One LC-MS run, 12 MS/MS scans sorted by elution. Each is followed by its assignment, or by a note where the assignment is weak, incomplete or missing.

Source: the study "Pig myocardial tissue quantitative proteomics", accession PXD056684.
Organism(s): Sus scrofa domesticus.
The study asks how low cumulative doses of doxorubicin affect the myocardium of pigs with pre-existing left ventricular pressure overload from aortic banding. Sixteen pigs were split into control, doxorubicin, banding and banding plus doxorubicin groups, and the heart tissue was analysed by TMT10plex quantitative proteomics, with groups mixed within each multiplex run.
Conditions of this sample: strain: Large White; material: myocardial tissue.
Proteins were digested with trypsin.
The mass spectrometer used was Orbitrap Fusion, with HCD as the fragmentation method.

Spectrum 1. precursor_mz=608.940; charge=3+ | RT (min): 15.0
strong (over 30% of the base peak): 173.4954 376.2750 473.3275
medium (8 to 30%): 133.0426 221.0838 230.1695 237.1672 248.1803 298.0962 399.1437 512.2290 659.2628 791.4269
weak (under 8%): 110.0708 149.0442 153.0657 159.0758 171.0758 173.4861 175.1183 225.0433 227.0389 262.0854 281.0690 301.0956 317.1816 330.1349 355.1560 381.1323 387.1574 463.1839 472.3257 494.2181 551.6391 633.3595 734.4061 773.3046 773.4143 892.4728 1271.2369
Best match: C[Carbamidomethyl]HTIM[Oxidation]NC[Carbamidomethyl]TGTC[Carbamidomethyl]PK[TMT6plex], probability 99%
Fragment annotation: 110.0708 imm H, 133.0426 a1, 159.0758 internal TG, 230.1695 whole tag, 237.1672 y2^2, 262.0854 internal M[Oxidation]N, 298.0962 b2, 317.1816 y3^2, 330.1349 b5^2, 376.2750 y1, 381.1323 b3-H2O, 387.1574 b6^2, 399.1437 b3, 473.3275 y2, 494.2181 b4-H2O, 512.2290 b4, 633.3595 y3, 659.2628 b5, 734.4061 y4, 773.3046 b6, 773.4143 y5-H2O, 791.4269 y5, 892.4728 y6

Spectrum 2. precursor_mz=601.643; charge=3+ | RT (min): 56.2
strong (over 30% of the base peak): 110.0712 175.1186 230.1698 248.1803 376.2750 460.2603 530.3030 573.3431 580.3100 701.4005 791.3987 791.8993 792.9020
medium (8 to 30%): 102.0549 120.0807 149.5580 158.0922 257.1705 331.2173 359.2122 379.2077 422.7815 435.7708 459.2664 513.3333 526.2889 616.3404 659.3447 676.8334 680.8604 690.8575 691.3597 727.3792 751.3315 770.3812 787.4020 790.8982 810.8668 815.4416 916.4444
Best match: [TMT6plex]-TELQNAEQEAGGVAR isolated at M+1, probability 85%
Fragment annotation: 102.0549 imm E, 158.0922 y1-NH3, 175.1186 y1, 230.1698 whole tag, 331.2173 b1, 459.2664 y5, 460.2603 b2, 530.3030 y6, 573.3431 b3, 659.3447 y7, 701.4005 b4, 770.3812 y8-NH3, 787.4020 y8, 815.4416 b5, 916.4444 y9

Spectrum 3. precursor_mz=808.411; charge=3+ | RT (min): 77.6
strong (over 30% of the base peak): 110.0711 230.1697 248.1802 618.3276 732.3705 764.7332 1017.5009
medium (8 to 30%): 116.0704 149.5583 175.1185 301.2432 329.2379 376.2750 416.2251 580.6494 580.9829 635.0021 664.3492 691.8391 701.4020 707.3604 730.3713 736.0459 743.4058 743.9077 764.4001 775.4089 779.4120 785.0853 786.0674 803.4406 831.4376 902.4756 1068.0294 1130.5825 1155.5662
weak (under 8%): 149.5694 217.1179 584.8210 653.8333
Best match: [TMT6plex]-VSSDNVADLHDK[TMT6plex]YSESTP isolated at M+1, probability 99%
Fragment annotation: 110.0711 imm H, 116.0704 y1, 217.1179 y2, 230.1697 whole tag, 301.2432 a1, 329.2379 b1, 618.3276 b4, 691.8391 b11^2, 732.3705 b5, 803.4406 a6, 831.4376 b6, 902.4756 b7, 1017.5009 b8, 1130.5825 b9, 1155.5662 y8

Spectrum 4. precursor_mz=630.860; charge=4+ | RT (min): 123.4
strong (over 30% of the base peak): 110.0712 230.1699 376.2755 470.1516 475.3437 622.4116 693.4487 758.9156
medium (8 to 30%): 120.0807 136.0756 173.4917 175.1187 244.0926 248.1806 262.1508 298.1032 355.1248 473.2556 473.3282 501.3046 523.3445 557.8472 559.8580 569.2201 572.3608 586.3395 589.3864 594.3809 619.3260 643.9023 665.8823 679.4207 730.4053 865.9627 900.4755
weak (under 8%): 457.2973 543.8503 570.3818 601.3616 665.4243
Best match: [TMT6plex]-ADDK[TMT6plex]LISEEGVDSLNVK[TMT6plex] isolated at M+1, probability 99%
Fragment annotation: 230.1699 whole tag, 376.2755 y1, 475.3437 y2, 501.3046 b5^2, 557.8472 b6^2, 572.3608 y3-NH3, 589.3864 y3, 601.3616 b7^2, 665.8823 b8^2, 730.4053 b9^2, 758.9156 b10^2, 865.9627 b12^2, 900.4755 b13-H2O^2

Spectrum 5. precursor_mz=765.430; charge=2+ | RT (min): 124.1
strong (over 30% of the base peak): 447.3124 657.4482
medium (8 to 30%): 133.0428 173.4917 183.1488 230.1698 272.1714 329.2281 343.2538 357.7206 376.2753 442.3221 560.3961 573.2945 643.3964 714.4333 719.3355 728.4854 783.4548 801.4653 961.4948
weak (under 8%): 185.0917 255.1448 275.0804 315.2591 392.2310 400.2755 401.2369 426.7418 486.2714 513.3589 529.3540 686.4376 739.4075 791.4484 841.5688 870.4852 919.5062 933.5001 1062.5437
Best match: [TMT6plex]-GLLYDQLPEPR, probability 80%
Fragment annotation: 230.1698 whole tag, 255.1448 y2-NH3, 272.1714 y2, 400.2755 b2, 513.3589 b3, 739.4075 y6, 791.4484 b5, 919.5062 b6

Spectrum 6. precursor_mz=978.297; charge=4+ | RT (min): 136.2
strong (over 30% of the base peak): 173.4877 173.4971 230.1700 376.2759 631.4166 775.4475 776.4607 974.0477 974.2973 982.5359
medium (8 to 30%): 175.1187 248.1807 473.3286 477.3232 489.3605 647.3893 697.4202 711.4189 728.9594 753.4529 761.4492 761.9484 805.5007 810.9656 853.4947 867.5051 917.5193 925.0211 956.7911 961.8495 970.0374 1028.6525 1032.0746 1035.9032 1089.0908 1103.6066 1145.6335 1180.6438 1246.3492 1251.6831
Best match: [TMT6plex]-K[TMT6plex]ALQEAH[Carbamidomethyl]QQALDDLQAEEDK[TMT6plex]VNTLTK[TMT6plex], probability 70%
Fragment annotation: 230.1700 whole tag, 376.2759 y1, 477.3232 y2, 631.4166 y7^2, 647.3893 b7^2, 711.4189 b8^2, 753.4529 y9^2, 775.4475 b9^2, 805.5007 y5, 810.9656 b10^2, 853.4947 y11^2, 867.5051 b11^2, 917.5193 y12^2, 925.0211 b12^2, 982.5359 b13^2, 1028.6525 b5, 1035.9032 b21^3, 1089.0908 y15^2, 1145.6335 y16^2

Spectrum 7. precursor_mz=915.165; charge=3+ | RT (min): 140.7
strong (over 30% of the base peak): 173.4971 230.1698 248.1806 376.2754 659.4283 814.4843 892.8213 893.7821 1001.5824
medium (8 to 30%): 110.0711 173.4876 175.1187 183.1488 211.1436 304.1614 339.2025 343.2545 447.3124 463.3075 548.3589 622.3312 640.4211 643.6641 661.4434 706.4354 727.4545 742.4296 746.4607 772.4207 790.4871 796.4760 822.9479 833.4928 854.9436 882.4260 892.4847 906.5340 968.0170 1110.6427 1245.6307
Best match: [TMT6plex]-ISPLSSPC[Carbamidomethyl]SSPLQGTPASSPVSK[TMT6plex] isolated at M+1, probability 99%
Fragment annotation: 230.1698 whole tag, 339.2025 internal PLQ, 343.2545 b1, 376.2754 y1, 463.3075 y2, 640.4211 b4, 659.4283 y4, 727.4545 b5, 746.4607 y5, 796.4760 b6-H2O, 814.4843 b6, 833.4928 y6, 1001.5824 y8, 1245.6307 b10

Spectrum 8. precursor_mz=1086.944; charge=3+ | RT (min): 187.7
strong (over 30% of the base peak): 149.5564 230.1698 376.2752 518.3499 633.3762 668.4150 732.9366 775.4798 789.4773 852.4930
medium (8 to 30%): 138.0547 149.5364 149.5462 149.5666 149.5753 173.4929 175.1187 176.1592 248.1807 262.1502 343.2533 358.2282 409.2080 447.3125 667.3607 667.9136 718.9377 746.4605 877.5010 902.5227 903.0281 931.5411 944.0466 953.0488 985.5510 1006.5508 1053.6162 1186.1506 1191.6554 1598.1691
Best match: [TMT6plex]-FK[TMT6plex]K[TMT6plex]EDEIPETISFEMLDAAK[TMT6plex] isolated at M+1, probability 99%
Fragment annotation: 230.1698 whole tag, 376.2752 y1, 447.3125 y2, 518.3499 y3, 633.3762 y4, 668.4150 b5^2, 732.9366 b6^2, 746.4605 y5, 789.4773 b7^2, 877.5010 y6, 902.5227 b9^2, 903.0281 b9^2+i, 944.0466 b10-H2O^2, 953.0488 b10^2, 1006.5508 y7

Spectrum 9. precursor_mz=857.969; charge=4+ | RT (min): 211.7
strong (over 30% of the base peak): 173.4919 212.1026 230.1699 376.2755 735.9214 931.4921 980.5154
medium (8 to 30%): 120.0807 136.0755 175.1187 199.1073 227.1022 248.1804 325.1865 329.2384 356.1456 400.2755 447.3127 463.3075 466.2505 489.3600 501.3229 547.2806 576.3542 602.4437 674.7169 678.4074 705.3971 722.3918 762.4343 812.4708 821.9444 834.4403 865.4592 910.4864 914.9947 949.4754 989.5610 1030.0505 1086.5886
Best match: [TMT6plex]-VATPVDWK[TMT6plex]N[Deamidated]GDSVMVLPNIPEEEAK[TMT6plex] isolated at M+2, probability 90%
Fragment annotation: 199.1073 internal TP, 212.1026 internal PN, 227.1022 internal PE, 230.1699 whole tag, 325.1865 internal LPN, 329.2384 b1, 356.1456 internal PEE, 376.2755 y1, 400.2755 b2, 447.3127 y2, 466.2505 y6^2, 501.3229 b3, 576.3542 y3, 678.4074 b8^2, 705.3971 y4, 735.9214 b9^2, 812.4708 b6, 821.9444 b11^2, 834.4403 y5, 865.4592 b12^2, 914.9947 b13^2, 931.4921 y6, 980.5154 b14^2, 1030.0505 b15^2, 1086.5886 b16^2

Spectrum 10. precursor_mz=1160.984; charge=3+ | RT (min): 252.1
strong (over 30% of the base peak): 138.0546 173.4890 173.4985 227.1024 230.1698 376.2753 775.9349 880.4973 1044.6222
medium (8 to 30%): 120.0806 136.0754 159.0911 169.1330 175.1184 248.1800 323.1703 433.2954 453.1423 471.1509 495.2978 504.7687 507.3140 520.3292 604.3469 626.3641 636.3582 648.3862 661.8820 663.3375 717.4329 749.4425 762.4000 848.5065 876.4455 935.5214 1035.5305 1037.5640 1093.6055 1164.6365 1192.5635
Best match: [TMT6plex]-SSVTLYVNAPEPPQILQELQPVTVQSGK[TMT6plex], probability 90%
Fragment annotation: 136.0754 imm Y, 230.1698 whole tag, 323.1703 internal PPQ, 376.2753 y1, 433.2954 y2, 520.3292 y3, 604.3469 b4, 648.3862 y4, 717.4329 b5, 848.5065 y6, 880.4973 b6, 1044.6222 y8, 1093.6055 b8, 1164.6365 b9

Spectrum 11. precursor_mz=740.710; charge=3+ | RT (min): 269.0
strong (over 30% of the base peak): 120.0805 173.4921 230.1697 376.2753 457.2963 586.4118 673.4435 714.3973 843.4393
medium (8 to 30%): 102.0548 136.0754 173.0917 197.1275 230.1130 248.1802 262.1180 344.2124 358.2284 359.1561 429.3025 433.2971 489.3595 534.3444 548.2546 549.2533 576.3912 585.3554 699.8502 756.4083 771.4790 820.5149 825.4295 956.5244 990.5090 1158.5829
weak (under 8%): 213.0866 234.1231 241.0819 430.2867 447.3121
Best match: [TMT6plex]-QQEVEERQRMLEEER isolated at M+2, probability 55%
Fragment annotation: 102.0548 imm E, 230.1697 whole tag, 358.2284 b1, 714.3973 b4, 825.4295 b5-H2O, 843.4393 b5

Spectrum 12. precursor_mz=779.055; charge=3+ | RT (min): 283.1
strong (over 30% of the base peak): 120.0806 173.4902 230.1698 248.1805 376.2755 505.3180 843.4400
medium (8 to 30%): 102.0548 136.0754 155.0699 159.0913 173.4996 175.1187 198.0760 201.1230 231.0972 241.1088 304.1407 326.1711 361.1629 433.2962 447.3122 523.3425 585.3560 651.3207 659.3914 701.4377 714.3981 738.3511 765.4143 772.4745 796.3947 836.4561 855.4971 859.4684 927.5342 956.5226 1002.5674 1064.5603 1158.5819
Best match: [TMT6plex]-AGTLSITEFADM[Oxidation]LSGSAGGFR isolated at M+2, probability 75%
Fragment annotation: 102.0548 imm E, 120.0806 imm F, 175.1187 y1, 230.1698 whole tag, 361.1629 y8-NH3^2, 651.3207 y7, 659.3914 b5, 738.3511 y8, 772.4745 b6, 1002.5674 b8